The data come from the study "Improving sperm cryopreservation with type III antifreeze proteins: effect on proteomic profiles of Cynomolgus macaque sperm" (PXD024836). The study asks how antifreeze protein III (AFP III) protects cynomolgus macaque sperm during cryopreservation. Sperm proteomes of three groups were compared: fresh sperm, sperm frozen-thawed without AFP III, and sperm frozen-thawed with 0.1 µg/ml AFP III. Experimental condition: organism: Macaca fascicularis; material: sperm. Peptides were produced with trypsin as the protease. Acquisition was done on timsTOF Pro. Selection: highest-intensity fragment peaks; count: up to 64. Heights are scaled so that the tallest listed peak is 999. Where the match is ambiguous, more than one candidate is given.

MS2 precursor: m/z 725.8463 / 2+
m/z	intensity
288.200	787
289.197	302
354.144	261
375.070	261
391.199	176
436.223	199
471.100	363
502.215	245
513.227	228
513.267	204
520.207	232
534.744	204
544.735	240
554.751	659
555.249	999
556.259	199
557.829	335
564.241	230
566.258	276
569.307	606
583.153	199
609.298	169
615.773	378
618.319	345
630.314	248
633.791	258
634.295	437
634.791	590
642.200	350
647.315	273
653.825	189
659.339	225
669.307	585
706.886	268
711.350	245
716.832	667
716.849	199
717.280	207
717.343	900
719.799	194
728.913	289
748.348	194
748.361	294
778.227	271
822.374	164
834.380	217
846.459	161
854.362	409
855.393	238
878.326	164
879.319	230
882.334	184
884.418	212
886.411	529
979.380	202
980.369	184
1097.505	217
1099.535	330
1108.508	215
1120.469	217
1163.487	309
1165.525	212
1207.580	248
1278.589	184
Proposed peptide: IATGHSHESQDLR 0.99
Modifications: none
Molecular formula: C59H95N21O22
Monoisotopic mass: 1449.6961 Da
Matched intensity: 25%
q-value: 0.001
Stretches of unproven order: H5-S6, H7-E8, S9-D11, L12-R13
Explained peaks: 288.20 (y2), 618.32 (y5), 884.42 (y7), 1108.51 (y9), 554.75 (y9 2+), 1165.53 (y10), 633.79 (y11 2+), 669.31 (y12 2+), 1163.49 (b11), 513.27 (y4-H2O), 716.85 (prec-H2O 2+), 717.34 (prec-NH3 2+)